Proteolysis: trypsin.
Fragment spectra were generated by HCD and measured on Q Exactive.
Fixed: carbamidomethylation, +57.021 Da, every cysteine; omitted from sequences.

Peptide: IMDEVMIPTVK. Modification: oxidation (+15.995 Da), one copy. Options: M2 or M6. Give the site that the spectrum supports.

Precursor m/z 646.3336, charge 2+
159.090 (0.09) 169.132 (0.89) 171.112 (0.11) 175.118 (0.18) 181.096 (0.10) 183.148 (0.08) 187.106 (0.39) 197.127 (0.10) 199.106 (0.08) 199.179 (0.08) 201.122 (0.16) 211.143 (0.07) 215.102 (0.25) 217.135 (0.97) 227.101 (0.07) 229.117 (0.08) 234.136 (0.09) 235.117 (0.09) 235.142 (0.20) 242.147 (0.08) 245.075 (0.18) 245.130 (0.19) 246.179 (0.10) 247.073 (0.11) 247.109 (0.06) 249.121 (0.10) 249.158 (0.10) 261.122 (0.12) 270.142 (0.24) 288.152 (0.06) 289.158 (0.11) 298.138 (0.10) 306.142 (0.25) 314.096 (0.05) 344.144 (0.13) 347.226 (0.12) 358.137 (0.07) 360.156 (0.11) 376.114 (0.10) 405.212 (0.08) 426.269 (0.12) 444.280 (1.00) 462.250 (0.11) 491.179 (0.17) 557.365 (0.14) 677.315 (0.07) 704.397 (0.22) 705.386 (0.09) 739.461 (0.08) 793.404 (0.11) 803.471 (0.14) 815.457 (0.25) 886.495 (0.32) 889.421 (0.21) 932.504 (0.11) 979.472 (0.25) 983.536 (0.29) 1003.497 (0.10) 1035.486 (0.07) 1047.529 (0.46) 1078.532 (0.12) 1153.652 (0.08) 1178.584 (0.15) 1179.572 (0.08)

Take b(2) at 245.130, y(6) at 704.397 and y(9) at 1047.529: this evidence fits M6 and not M2. IMDEVM(ox)IPTVK, with M6 as the site.

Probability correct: 99%
Annotated peaks: 217.135 -> a(2), 245.130 -> b(2), 246.179 -> y(2), 344.144 -> int(DEV), 347.226 -> y(3), 360.156 -> b(3), 376.114 -> int(MDE), 426.269 -> y(4)-H2O, 444.280 -> y(4), 491.179 -> int(DEVM(ox)), 557.365 -> y(5), 704.397 -> y(6), 739.461 -> y(7)-CH4SO, 803.471 -> y(7), 932.504 -> y(8), 983.536 -> y(9)-CH4SO, 1047.529 -> y(9), 1178.584 -> y(10)